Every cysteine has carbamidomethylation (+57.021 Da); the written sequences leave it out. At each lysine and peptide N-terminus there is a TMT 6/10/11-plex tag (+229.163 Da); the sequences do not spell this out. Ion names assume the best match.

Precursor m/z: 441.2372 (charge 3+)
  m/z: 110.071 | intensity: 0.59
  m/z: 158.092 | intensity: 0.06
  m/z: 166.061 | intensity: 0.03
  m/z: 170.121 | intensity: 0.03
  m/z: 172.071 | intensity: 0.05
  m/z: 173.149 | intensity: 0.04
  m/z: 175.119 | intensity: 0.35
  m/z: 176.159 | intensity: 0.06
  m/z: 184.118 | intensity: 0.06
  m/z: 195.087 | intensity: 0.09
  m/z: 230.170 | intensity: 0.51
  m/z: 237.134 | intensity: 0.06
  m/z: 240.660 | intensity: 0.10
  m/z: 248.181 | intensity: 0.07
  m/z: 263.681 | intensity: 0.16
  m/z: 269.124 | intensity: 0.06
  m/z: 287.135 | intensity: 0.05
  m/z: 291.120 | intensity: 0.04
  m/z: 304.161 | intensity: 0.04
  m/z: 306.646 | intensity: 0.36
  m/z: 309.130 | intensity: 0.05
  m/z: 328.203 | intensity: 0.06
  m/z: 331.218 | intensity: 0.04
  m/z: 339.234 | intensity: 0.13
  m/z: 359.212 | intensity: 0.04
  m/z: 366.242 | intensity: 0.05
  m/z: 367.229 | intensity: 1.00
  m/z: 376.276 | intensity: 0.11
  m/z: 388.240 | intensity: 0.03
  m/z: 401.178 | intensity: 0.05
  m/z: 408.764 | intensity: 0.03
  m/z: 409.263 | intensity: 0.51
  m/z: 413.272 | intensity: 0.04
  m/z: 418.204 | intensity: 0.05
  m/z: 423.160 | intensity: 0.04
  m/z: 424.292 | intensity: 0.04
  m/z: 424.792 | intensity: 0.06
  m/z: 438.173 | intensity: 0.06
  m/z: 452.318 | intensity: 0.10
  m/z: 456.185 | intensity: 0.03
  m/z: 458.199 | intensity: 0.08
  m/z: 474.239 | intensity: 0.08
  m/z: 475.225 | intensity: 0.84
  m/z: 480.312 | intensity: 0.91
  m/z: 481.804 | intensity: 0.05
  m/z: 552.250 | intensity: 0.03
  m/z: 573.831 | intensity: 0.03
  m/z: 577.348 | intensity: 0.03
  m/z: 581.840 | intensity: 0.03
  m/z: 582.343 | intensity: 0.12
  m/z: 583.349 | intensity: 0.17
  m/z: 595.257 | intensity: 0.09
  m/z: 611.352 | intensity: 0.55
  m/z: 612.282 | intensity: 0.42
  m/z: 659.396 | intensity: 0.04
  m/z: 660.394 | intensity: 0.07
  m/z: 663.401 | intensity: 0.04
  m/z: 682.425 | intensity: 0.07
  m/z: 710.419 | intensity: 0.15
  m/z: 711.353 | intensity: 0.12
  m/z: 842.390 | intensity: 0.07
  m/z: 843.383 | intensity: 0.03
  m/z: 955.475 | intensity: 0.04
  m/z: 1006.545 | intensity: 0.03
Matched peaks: 110.071 [immonium H], 158.092 [y1-NH3], 172.071 [internal GN], 175.119 [y1], 184.118 [b1 2+], 195.087 [internal HG], 230.170 [whole tag], 237.134 [internal VH], 240.660 [b2 2+], 287.135 [y2-NH3], 304.161 [y2], 306.646 [y5 2+], 309.130 [internal HGN], 339.234 [a1], 367.229 [b1], 401.178 [y3-NH3], 418.204 [y3], 438.173 [internal HGNE], 452.318 [a2], 458.199 [y4-NH3], 475.225 [y4], 480.312 [b2], 595.257 [y5-NH3], 611.352 [b3], 612.282 [y5], 682.425 [a4], 710.419 [b4], 711.353 [y6], 842.390 [y7], 955.475 [y8]
Interpretation: HLMVHGNER
Probability: 0.99
Lower-ranked matches: none found
PTMs: only the fixed ones; Calculated monoisotopic mass: 1320.6924 Da; Mass error: -2.0 ppm; Explained intensity: 75%; Bond coverage: 8 of 8; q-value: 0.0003; Specificity: one end was not made by the enzyme

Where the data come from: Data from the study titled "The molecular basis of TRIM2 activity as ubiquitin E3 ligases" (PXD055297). Species in the dataset: Homo sapiens and Mus musculus. Sample details: method: TMT isobaric labelling, high pH reversed-phase fractionation, nanoLC-MS/MS DDA; fraction: fraction 10. Digestion enzyme: trypsin. Tandem mass spectra were obtained by HCD.